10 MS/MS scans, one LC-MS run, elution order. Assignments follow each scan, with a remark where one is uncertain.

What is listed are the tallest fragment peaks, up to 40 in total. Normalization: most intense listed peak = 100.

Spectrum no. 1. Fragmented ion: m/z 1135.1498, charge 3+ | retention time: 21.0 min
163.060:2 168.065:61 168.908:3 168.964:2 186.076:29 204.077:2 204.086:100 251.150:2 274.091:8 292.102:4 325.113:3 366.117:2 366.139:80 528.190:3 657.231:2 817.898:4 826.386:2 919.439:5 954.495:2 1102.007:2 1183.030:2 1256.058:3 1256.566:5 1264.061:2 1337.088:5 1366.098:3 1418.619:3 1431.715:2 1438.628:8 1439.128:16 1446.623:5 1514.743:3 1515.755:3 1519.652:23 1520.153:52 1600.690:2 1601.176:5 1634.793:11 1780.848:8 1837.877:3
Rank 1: IHQNITYQVC(+57.02)R with an N-glycan of about 1972 Da, composition not settled 90%
Ion assignments: 168.065 is ox HexNAc-2H2O, 186.076 is ox HexNAc-H2O, 204.086 is ox HexNAc, 251.150 is b2, 366.139 is ox HexHexNAc, 528.190 is ox Hex2HexNAc, 817.898 is Y1++, 826.386 is y6, 919.439 is Y2++, 1431.715 is Y0, 1634.793 is Y1, 1780.848 is Y1+Fuc, 1837.877 is Y2

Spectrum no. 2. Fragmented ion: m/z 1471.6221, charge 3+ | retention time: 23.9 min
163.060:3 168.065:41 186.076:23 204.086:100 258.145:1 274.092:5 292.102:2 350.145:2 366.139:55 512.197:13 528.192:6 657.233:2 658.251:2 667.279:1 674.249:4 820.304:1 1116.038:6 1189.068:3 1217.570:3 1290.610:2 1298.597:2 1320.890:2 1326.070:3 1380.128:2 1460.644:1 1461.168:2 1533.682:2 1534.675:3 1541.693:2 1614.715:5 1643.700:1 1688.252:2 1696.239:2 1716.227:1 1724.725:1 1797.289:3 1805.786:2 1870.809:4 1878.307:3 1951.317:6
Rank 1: no confident match

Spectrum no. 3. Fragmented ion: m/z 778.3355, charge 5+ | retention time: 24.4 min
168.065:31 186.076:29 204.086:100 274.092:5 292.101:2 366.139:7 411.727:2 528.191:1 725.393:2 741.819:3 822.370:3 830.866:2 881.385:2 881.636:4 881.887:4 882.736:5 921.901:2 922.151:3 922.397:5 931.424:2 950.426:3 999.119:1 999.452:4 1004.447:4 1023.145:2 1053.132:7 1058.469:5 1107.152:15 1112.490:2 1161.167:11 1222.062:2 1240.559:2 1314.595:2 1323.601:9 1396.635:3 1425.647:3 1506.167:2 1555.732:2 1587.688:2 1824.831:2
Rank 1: no confident match

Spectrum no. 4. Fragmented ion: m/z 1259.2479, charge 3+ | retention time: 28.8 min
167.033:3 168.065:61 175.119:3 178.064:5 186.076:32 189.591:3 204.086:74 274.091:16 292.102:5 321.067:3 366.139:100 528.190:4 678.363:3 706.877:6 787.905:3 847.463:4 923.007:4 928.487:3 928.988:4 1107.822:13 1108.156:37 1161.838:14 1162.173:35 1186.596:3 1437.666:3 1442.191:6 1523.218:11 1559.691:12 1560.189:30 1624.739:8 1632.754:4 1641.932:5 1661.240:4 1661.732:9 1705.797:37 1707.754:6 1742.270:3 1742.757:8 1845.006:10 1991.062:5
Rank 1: unknown

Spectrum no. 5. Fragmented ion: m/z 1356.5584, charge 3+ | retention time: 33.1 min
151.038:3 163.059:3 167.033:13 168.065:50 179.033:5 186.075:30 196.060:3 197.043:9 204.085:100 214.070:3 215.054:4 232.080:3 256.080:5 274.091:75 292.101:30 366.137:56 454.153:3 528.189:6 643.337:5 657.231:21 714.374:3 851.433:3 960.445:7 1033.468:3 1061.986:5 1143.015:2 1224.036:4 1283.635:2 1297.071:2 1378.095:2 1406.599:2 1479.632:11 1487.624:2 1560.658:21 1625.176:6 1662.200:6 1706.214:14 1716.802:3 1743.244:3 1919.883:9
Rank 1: SFMVN(+2350.83)WTHAPGNVEK 90%
Order taken from the database: S1-T7, P10-K15
Ion assignments: 168.065 is ox HexNAc-2H2O, 186.075 is ox HexNAc-H2O, 204.085 is ox HexNAc, 274.091 is ox NeuAc-H2O, 292.101 is ox NeuAc, 366.137 is ox HexHexNAc, 528.189 is ox Hex2HexNAc, 643.337 is y6, 657.231 is ox HexHexNAcNeuAc, 714.374 is y7, 851.433 is y8, 960.445 is Y1++, 1033.468 is Y1+Fuc++, 1061.986 is Y2++, 1143.015 is Y3++, 1224.036 is Y4++, 1716.802 is Y0, 1919.883 is Y1

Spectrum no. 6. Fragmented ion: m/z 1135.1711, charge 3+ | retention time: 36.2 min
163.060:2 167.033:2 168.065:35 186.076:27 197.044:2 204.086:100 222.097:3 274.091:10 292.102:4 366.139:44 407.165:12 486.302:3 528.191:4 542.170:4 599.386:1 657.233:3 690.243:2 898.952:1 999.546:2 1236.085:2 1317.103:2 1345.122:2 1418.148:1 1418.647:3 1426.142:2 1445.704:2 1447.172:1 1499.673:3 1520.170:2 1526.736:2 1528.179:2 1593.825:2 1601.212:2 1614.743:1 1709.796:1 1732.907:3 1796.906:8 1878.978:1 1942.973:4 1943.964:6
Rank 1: no reliable match

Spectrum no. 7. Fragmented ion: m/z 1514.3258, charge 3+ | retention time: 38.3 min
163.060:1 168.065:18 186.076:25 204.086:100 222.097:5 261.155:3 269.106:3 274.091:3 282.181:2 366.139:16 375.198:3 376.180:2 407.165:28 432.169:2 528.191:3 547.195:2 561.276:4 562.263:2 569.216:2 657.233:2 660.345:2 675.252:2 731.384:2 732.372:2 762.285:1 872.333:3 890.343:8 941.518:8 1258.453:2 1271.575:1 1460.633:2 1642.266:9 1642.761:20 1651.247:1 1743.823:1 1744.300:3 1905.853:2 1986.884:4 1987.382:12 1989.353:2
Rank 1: MHYDQSQPPYYNVTAMNVPIAVWNGGK carrying about 1461 Da of N-glycan of unsettled composition 90%
Ion assignments: 168.065 is ox HexNAc-2H2O, 186.076 is ox HexNAc-H2O, 204.086 is ox HexNAc, 261.155 is y3, 269.106 is b2, 282.181 is internal-PIA, 366.139 is ox HexHexNAc, 375.198 is y4, 432.169 is b3, 528.191 is ox Hex2HexNAc, 547.195 is b4, 561.276 is y5, 660.345 is y6, 675.252 is b5, 731.384 is y7, 762.285 is b6, 872.333 is b7-H2O, 890.343 is b7, 941.518 is y9, 1642.266 is Y1++, 1642.761 is Y1++ isotope, 1905.853 is Y4++, 1986.884 is Y5++, 1987.382 is Y5++ isotope

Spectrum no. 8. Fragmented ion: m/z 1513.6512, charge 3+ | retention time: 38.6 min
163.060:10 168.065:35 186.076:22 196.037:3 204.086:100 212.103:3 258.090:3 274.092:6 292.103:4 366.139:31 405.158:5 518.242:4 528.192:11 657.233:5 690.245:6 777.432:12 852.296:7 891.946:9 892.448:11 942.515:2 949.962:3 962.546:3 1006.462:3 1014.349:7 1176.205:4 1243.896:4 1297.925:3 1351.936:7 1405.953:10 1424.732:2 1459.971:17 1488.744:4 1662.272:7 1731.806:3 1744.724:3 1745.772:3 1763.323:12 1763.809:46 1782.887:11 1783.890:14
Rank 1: unidentified

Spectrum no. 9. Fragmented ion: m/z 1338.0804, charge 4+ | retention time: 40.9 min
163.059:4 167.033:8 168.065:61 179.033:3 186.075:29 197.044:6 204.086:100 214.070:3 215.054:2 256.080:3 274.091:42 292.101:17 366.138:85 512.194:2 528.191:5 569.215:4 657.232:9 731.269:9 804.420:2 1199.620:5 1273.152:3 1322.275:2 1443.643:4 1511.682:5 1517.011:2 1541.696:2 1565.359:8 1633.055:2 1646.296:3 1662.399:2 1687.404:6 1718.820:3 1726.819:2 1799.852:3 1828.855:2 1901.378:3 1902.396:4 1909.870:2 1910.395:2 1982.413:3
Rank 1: not identified

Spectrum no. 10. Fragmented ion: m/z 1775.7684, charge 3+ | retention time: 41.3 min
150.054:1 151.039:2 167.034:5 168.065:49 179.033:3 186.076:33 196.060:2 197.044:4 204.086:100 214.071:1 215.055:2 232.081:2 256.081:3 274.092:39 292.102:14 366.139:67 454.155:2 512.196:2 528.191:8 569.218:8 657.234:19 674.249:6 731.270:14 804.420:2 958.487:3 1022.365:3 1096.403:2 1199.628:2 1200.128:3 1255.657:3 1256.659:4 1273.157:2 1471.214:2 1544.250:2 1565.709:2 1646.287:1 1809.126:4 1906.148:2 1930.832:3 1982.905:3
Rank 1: none found

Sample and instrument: The digesting enzyme was trypsin. Fragmented using HCD.